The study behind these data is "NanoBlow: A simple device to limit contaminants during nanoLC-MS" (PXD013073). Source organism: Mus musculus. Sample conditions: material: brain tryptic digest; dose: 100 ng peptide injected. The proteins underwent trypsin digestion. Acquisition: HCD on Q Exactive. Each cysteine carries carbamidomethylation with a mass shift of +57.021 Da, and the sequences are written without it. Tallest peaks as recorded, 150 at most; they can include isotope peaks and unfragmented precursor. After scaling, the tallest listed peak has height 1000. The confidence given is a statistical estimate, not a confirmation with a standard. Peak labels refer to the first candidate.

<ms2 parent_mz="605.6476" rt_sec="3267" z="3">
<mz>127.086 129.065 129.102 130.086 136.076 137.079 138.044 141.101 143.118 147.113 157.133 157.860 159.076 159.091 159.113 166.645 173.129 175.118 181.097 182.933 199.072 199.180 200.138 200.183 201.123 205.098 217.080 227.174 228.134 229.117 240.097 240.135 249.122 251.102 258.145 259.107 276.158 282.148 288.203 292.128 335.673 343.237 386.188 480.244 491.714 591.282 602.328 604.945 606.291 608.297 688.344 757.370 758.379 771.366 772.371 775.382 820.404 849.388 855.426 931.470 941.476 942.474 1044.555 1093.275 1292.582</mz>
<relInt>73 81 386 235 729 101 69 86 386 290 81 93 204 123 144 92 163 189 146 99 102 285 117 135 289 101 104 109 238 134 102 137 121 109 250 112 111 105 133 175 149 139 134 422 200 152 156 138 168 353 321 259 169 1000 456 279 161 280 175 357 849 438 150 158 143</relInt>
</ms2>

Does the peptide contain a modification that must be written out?
No modification to report.

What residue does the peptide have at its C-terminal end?
Lysine, i.e. K.

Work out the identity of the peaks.
y1 +K at 147.11; y2 +E at 276.16; y4 +GF at 480.24; y5 +Q at 608.30; y6 +Y at 771.37; y6++ at 386.19; y8 +GI at 941.48; b6 at 688.34; b7 +S at 775.38; b9 +VG at 931.47; b10 +I at 1044.56; y1-H2O at 129.10; y1-NH3 at 130.09; y2-H2O at 258.15; y5-NH3 at 591.28; b6-H2O++ at 335.67; b7-H2O at 757.37; int(DT-H2O) at 199.07; int(LD-CO) at 201.12; int(GF) at 205.10; int(DT) at 217.08; int(LD) at 229.12; int(YQ) at 292.13; imm Y at 136.08; imm Y M+1 at 137.08; b7-H2O M+1 at 758.38; y6 M+1 at 772.37; y8 M+1 at 942.47

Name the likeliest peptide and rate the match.
KLDTTESVGIYQGFEK [0.99]

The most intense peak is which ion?
Peak m/z 771.366 -> y6: the last 6 residues (YQGFEK), charge 1+.

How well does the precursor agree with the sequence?
The theoretical value, m/z 605.6439, yields a relative error of +6.2 ppm.

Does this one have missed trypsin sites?
1; cleavage was missed after K1.

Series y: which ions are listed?
y1, y2, y4, y5, y6 and y8.